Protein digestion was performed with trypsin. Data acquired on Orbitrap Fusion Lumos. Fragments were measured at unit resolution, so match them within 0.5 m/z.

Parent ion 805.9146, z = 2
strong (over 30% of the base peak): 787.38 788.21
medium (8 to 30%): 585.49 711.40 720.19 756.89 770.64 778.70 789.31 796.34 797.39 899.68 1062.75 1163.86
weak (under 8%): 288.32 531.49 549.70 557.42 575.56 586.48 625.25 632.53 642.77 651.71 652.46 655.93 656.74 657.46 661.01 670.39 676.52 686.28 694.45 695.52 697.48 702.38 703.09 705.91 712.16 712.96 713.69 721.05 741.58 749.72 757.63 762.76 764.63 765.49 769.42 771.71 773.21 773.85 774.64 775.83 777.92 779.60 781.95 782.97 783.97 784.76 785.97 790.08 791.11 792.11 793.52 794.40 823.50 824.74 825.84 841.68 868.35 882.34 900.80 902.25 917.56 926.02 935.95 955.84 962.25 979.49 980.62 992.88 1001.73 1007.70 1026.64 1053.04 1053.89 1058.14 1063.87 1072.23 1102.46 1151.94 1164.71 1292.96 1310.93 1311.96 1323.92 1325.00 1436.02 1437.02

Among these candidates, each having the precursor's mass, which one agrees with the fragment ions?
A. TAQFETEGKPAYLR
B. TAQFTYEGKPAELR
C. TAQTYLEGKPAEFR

Answer: B
A count of matched b and y ions gives 8 for A, 17 for B and 5 for C.

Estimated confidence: 0.99
Marked peaks: 288.32 y2, 585.49 y5, 586.48 y5 M+1, 694.45 b6-H2O, 713.69 y6, 720.19 y12^2, 770.64 y7, 771.71 y7 M+1, 797.39 p-H2O^2, 823.50 b7-H2O, 841.68 b7, 899.68 y8, 900.80 y8 M+1, 1026.64 b9, 1062.75 y9, 1063.87 y9 M+1, 1163.86 y10, 1164.71 y10 M+1, 1310.93 y11, 1311.96 y11 M+1, 1323.92 b12, 1325.00 b12 M+1, 1437.02 b13